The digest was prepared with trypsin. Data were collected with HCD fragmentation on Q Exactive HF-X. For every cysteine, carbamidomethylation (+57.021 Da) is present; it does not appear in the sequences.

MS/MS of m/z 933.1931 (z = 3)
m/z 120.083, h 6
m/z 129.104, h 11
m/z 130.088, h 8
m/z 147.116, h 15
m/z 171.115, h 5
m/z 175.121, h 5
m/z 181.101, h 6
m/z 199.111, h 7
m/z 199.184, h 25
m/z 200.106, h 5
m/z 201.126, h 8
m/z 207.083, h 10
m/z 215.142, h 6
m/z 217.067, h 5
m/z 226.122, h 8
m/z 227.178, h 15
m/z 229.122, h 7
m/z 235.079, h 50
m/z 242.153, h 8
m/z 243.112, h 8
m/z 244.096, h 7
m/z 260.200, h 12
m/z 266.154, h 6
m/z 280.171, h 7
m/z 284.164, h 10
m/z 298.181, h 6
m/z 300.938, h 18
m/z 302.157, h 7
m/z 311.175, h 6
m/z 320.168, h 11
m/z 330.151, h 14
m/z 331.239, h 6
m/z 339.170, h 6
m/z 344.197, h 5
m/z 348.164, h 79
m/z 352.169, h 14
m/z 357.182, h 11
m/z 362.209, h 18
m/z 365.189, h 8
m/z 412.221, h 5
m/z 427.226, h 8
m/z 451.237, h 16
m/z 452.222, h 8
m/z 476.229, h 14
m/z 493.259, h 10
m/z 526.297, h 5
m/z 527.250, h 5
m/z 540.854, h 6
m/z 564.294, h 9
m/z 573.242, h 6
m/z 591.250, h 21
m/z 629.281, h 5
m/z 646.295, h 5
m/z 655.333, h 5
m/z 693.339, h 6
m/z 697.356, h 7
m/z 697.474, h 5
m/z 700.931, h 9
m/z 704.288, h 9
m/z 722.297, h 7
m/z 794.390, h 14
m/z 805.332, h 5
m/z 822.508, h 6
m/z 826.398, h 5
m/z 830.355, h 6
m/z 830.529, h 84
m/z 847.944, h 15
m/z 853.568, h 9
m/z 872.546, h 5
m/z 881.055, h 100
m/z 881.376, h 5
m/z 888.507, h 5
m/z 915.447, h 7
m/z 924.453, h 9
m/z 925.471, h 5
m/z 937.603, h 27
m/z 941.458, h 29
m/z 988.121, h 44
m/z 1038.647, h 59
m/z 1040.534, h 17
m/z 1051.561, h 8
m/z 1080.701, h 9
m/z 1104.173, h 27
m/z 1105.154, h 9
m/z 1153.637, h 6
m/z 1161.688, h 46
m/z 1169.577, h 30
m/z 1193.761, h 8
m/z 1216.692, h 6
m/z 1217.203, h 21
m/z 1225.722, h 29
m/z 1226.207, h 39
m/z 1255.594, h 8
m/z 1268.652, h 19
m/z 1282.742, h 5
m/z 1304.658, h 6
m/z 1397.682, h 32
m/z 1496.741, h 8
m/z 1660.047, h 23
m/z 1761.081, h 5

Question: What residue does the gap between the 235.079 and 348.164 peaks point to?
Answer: A difference of 113.085 is observed; it matches leucine or isoleucine (L/I), residue mass 113.084.

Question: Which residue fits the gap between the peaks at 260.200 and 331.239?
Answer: The residue matching the gap of 71.039 is alanine (A), residue mass 71.037.

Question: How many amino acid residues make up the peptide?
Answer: Its length is 25 residues.

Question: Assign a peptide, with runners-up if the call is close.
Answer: M(+15.99)SIQDMTTITPQQLINIRPVVAAIK
Conf.: 99%

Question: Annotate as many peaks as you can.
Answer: 129.104 y1-H2O, 130.088 y1-NH3, 147.116 y1, 171.115 int(VA), 181.101 int(TP-H2O), 199.111 int(TP), 199.184 int(LI-CO), 201.126 int(SI), 207.083 a2, 215.142 int(TI), 217.067 b2-H2O, 226.122 int(PQ), 227.178 int(LI), 235.079 b2, 242.153 int(IQ), 244.096 int(QD), 260.200 y2, 284.164 b3-CH4SO, 320.168 a3, 330.151 b3-H2O, 331.239 y3, 348.164 b3, 357.182 int(IQD), 476.229 b4, 527.250 b5-CH4SO, 540.854 y10^2, 573.242 b5-H2O, 591.250 b5, 697.474 y7, 704.288 b6-H2O, 722.297 b6, 805.332 b7-H2O, 830.529 y15^2, 853.568 y8, 872.546 y16-NH3^2, 881.055 y16^2, 937.603 y17^2, 988.121 y18^2, 1038.647 y19^2, 1080.701 y10, 1104.173 y20^2, 1161.688 y21^2, 1216.692 y22-H2O^2, 1217.203 y22-NH3^2, 1225.722 y22^2, 1660.047 y15, 1761.081 y16
Apparently also in the isolation window: GNPTVEVEVFTEAGGFGR (2+, m/z 933.46): 175.121 y1, 493.259 y5, 564.294 y6, 693.339 y7, 794.390 y8, 925.471 b9, 941.458 y9, 1040.534 y10, 1169.577 y11, 1268.652 y12, 1397.682 y13